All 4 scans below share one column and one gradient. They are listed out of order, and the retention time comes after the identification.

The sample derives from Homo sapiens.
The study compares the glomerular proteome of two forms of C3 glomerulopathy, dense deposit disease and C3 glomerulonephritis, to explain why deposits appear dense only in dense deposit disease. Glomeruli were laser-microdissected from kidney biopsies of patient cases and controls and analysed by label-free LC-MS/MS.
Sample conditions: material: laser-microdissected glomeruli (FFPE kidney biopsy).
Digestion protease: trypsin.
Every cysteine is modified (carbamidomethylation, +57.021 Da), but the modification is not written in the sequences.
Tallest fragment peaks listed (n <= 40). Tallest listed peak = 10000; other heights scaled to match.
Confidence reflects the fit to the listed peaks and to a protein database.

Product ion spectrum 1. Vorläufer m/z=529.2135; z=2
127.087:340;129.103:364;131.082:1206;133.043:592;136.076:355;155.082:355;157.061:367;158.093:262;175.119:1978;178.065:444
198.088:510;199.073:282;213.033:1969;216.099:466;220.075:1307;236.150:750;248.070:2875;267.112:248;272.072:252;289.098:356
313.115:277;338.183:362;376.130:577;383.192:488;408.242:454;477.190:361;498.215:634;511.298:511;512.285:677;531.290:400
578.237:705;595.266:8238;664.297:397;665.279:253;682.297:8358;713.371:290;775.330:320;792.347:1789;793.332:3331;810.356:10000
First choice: SCQSPCYR - firm, 99%
What each peak is:
y1 +R	175.12
y2 +Y	338.18
y3 +C	498.22
y4 +P	595.27
y5 +S	682.30
y6 +Q	810.36
b2 +SC	248.07
b3 +Q	376.13
y1-17	158.09
y4-17	578.24
y6-18	792.35
y6-17	793.33
a2	220.08
QS-18 internal	198.09
QS internal	216.10
CQ internal	289.10
C(cam) immonium	133.04
Y immonium	136.08
Elution time: 8.0 minutes

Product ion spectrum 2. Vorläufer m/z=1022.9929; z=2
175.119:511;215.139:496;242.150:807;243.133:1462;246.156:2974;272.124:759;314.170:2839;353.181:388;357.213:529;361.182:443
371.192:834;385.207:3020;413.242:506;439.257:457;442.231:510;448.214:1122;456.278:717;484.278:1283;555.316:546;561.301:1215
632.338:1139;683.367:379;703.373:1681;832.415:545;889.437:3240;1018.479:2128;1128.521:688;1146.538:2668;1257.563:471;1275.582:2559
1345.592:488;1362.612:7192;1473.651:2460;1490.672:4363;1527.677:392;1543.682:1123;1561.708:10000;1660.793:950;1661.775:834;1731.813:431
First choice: LEAAVAQSEQQ[Deamidated]GEAALSDAR - firm, 98%
What each peak is:
y1 +R	175.12
y2 +A	246.16
y3 +D	361.18
y4 +S	448.21
y5 +L	561.30
y6 +A	632.34
y7 +A	703.37
y8 +E	832.42
y9 +G	889.44
y10 +Q[Deamidated]	1018.48
y11 +Q	1146.54
y12 +E	1275.58
y13 +S	1362.61
y14 +Q	1490.67
y15 +A	1561.71
y17 +AV	1731.81
b2 +LE	243.13
b3 +A	314.17
b4 +A	385.21
b5 +V	484.28
b6 +A	555.32
b7 +Q	683.37
y11-18	1128.52
y12-18	1257.56
y13-17	1345.59
y14-17	1473.65
a2	215.14
a4	357.21
a5	456.28
AAV internal	242.15
EAA internal	272.12
EAAV internal	371.19
Elution time: 39.1 minutes

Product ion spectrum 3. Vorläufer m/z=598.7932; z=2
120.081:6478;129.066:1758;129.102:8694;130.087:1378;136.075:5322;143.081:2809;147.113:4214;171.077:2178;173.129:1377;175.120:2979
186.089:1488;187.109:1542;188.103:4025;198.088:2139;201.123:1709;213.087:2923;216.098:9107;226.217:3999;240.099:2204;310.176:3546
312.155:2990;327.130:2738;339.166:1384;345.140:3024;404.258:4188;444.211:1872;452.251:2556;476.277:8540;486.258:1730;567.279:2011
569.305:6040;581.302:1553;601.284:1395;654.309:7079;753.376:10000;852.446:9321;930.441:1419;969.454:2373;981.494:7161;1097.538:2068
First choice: NTQ[Deamidated]VVSDAAYK - firm, 99%
What each peak is:
y1 +K	147.11
y2 +Y	310.18
y4 +AA	452.25
y5 +D	567.28
y6 +S	654.31
y7 +V	753.38
y8 +V	852.45
y9 +Q[Deamidated]	981.49
b2 +NT	216.10
b3 +Q[Deamidated]	345.14
b4 +V	444.21
y1-18	129.10
y1-17	130.09
b2-18	198.09
b3-18	327.13
a2	188.10
AA internal	143.08
VS internal	187.11
Y immonium	136.08
Elution time: 17.6 minutes

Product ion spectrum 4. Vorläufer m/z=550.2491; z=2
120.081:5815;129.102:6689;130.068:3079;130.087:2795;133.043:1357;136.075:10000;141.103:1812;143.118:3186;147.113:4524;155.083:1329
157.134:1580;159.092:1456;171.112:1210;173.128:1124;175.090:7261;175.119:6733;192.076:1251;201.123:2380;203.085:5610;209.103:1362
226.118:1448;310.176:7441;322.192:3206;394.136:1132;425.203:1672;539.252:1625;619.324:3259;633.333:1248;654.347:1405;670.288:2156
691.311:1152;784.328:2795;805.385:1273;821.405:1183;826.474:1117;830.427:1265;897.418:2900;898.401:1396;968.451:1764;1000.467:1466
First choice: MALNMNN[Deamidated]YK - firm, 98%
What each peak is:
y1 +K	147.11
y2 +Y	310.18
y3 +N[Deamidated]	425.20
y5 +MN	670.29
y6 +N	784.33
y7 +L	897.42
y8 +A	968.45
b2 +MA	203.09
y1-18	129.10
y1-17	130.09
a2	175.09
Y immonium	136.08
Elution time: 30.1 minutes